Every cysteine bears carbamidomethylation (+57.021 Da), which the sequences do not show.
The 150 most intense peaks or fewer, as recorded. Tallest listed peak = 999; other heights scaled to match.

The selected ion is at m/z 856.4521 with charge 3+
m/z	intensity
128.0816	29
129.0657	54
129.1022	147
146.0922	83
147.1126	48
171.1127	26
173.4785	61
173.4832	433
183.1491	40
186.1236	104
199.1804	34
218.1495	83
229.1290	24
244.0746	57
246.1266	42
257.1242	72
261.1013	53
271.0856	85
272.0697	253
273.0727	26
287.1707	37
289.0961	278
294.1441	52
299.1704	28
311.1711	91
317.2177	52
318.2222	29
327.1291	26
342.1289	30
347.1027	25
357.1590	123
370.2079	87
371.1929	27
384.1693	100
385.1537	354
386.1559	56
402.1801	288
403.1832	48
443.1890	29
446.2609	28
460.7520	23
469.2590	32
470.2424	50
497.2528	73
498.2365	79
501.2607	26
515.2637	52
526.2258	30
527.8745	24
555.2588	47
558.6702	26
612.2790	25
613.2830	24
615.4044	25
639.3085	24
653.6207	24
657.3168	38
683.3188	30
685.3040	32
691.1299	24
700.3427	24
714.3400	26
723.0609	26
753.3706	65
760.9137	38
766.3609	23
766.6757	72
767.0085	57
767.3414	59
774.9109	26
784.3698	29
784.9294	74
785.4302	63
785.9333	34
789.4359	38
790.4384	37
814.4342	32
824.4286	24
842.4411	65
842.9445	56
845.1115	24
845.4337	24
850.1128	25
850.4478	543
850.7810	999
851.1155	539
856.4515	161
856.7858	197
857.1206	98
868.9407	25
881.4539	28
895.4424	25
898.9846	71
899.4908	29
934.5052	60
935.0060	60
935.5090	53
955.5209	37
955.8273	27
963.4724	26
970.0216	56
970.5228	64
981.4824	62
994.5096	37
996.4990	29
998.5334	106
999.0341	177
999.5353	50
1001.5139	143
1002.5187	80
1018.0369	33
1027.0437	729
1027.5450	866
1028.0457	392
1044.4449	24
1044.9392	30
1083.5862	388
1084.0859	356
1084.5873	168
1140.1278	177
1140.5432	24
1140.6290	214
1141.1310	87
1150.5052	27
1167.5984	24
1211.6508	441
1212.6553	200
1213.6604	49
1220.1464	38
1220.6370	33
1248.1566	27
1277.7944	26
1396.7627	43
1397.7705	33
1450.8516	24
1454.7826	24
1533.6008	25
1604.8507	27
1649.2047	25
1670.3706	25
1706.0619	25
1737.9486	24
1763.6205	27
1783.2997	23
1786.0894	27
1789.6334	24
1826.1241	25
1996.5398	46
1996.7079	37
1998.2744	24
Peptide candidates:
1. QCLIGGAAIDATGKPLPDETLEVAK (0.99)
Theoretical neutral mass: 2566.3313 Da
Cleavages seen: 18 of 24
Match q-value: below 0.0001
Source protein: 3-isopropylmalate dehydrogenase (CHLRE_07g325400v5, A8I7N8)
Order taken from the database: A11-T12, G13-K14, P15-L16, P17-D18, E19-L21
Marked peaks:
mz,ion
850.7810,precursor-NH3³⁺
1027.5450,y21²⁺+i
1027.0437,y21²⁺
850.4478,precursor-H2O³⁺
851.1155,precursor-NH3³⁺+i
1211.6508,y11
1028.0457,y21²⁺+2i
1083.5862,y22²⁺
1084.0859,y22²⁺+i
385.1537,b3-NH3
402.1801,b3
289.0961,b2
272.0697,b2-NH3
1140.6290,y23²⁺+i
1212.6553,y11+i
856.7858,precursor³⁺+i
1140.1278,y23²⁺
999.0341,y20²⁺+i
1084.5873,y22²⁺+2i
856.4515,precursor³⁺
129.1022,y1-H2O
1001.5139,y9
998.5334,y20²⁺
186.1236,GK internal
384.1693,b3-H2O
857.1206,precursor³⁺+2i
1141.1310,y23²⁺+2i
271.0856,b2-H2O
218.1495,y2
1002.5187,y9+i
498.2365,b4-NH3
784.9294,y15²⁺
497.2528,b4-H2O
257.1242,GGAA internal
898.9846,y17²⁺
753.3706,b8-H2O
842.4411,y16²⁺
970.5228,y19²⁺+i
785.4302,y15²⁺+i
981.4824,b10-H2O
934.5052,y18²⁺
935.0060,y18²⁺+i
970.0216,y19²⁺
842.9445,y16²⁺+i
386.1559,b3-NH3+i
129.0657,GA internal
261.1013,a2
935.5090,y18²⁺+2i
317.2177,y3
515.2637,b4
999.5353,y20²⁺+2i
1213.6604,y11+2i
403.1832,b3+i
147.1126,y1
555.2588,b5-NH3
1396.7627,y13
789.4359,y7
1220.1464,y24²⁺
790.4384,y7+i
287.1707,TGK internal
785.9333,y15²⁺+2i
1018.0369,y21-H2O²⁺
1397.7705,y13+i
685.3040,PDETLE internal
342.1289,PDE internal
683.3188,b7-NH3
996.4990,b20-NH3²⁺
899.4908,y17²⁺+i
446.2609,y4
299.1704,IGGA internal
371.1929,AAID internal
273.0727,b2-NH3+i
774.9109,b16-H2O²⁺
501.2607,y9²⁺
171.1127,IG internal
612.2790,b6-NH3
700.3427,b7

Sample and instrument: Material from Chlamydomonas reinhardtii was analysed. Sample details: material: soluble secretome of mating gametes; extract: SDS-PAGE gel slice, tryptic digest. Peptides were generated by digestion with trypsin. Instrument used: Orbitrap Fusion. Fragmentation used: HCD.